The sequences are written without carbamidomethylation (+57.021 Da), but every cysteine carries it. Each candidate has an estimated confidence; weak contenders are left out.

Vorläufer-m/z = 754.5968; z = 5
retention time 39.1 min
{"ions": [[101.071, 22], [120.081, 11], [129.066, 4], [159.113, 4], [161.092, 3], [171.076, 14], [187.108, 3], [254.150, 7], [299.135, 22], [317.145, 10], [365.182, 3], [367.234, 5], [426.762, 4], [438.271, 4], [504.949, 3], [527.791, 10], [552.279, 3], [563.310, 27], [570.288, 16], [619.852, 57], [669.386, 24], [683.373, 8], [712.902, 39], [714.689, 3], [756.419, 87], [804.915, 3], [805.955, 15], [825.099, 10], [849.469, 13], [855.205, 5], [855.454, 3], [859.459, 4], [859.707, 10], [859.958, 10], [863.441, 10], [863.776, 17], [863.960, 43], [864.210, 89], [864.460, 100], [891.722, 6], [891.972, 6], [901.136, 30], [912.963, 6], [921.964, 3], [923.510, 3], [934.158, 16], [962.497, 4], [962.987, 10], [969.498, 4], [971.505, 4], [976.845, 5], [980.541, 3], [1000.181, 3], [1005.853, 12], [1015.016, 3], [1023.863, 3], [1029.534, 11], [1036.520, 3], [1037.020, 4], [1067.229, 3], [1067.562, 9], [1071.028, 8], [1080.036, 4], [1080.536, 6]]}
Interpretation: STQPGVIASQVLDLRDDEFSVSSVLASDVIHATRR (99%)
Theoretical neutral mass: 3767.9442 Da
Intensity explained: 64%
Cleavages seen: 19 of 34
Organism: Homo sapiens
Stretches of unproven order: S1-Q3, P4-V6, L14-E18, S27-D28, V29-R35
Marked peaks:
| m/z | ion |
|---|---|
| 426.762 | y7++ |
| 527.791 | y9++ |
| 563.310 | y10++ |
| 619.852 | y11++ |
| 669.386 | y12++ |
| 712.902 | y13++ |
| 756.419 | y14++ |
| 805.955 | y15++ |
| 849.469 | y16++ |
| 825.099 | y22+++ |
| 863.441 | y23+++ |
| 901.136 | y24+++ |
| 934.158 | y25+++ |
| 976.845 | y26+++ |
| 1005.853 | y27+++ |
| 1029.534 | y28+++ |
| 1067.229 | y29+++ |
| 317.145 | b3+ |
| 570.288 | b6+ |
| 683.373 | b7+ |
| 969.498 | b10+ |
| 962.987 | b18++ |
| 1036.520 | b19++ |
| 1080.036 | b20++ |
| 171.076 | b2-H2O+ |
| 299.135 | b3-H2O+ |
| 552.279 | b6-H2O+ |
| 1071.028 | b20-H2O++ |
| 161.092 | a2+ |
| 159.113 | int(SV-CO) |
| 187.108 | int(SV) |
| 254.150 | int(PGV) |
| 367.234 | int(PGVI) |
| 438.271 | int(PGVIA) |
| 101.071 | imm(Q) |
| 120.081 | imm(F) |
| 863.776 | y23+++ isotope |
| 1037.020 | b19++ isotope |
| 1067.562 | y29+++ isotope |
| 1080.536 | b20++ isotope |

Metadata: Taxon: Homo sapiens. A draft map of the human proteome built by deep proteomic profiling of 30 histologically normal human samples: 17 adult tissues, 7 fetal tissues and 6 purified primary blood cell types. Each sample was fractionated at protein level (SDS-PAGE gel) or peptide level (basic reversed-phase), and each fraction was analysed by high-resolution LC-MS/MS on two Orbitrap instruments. Conditions of this sample: clinical group: histologically normal; time: fetal; material: ovary; extract: basic reversed-phase peptide fractionation; method: basic reversed-phase fractionation, LTQ Orbitrap Velos; fraction: 14. Proteins were digested with trypsin. Method used for fragmentation: HCD.